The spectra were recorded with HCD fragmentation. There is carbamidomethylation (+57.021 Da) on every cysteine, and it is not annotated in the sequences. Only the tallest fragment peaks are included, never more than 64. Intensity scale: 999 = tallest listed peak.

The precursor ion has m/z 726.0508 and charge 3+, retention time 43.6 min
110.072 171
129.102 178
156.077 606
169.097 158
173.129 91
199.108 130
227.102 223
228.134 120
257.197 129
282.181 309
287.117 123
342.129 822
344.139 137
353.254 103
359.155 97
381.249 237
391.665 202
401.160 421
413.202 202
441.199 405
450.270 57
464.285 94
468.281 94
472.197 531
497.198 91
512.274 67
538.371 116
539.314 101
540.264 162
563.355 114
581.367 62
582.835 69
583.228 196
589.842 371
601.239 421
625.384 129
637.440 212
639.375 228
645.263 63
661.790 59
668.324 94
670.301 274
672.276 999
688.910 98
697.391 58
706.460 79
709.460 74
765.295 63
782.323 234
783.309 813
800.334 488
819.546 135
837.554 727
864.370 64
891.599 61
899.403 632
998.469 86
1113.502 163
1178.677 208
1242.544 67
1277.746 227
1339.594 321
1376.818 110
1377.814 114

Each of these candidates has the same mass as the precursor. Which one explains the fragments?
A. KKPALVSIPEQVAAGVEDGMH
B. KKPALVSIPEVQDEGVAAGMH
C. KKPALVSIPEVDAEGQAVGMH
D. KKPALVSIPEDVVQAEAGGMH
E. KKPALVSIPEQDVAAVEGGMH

Answer: D

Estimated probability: 99%
Peak labels:
156.08  y1+
287.12  y2+
344.14  y3+
401.16  y4+
472.20  y5+
601.24  y6+
672.28  y7+
800.33  y8+
899.40  y9+
998.47  y10+
1113.50  y11+
1242.54  y12+
1339.59  y13+
670.30  y13++
257.20  b2+
129.10  b2++
538.37  b5+
637.44  b6+
837.55  b8+
1178.68  b11+
589.84  b11++
1277.75  b12+
639.38  b12++
1376.82  b13+
688.91  b13++
583.23  y6-H2O+
782.32  y8-H2O+
783.31  y8-NH3+
391.67  y8-H2O++
441.20  y9-H2O++
661.79  y13-NH3++
706.46  b7-H2O+
819.55  b8-H2O+
169.10  PA internal
199.11  PE-CO internal
227.10  PE internal
228.13  VQ internal
282.18  PAL internal
342.13  PED internal
381.25  PALV internal
468.28  PALVS internal
540.26  PEDVV internal
581.37  PALVSI internal
668.32  PEDVVQ internal
110.07  immonium H
1377.81  b13+ isotope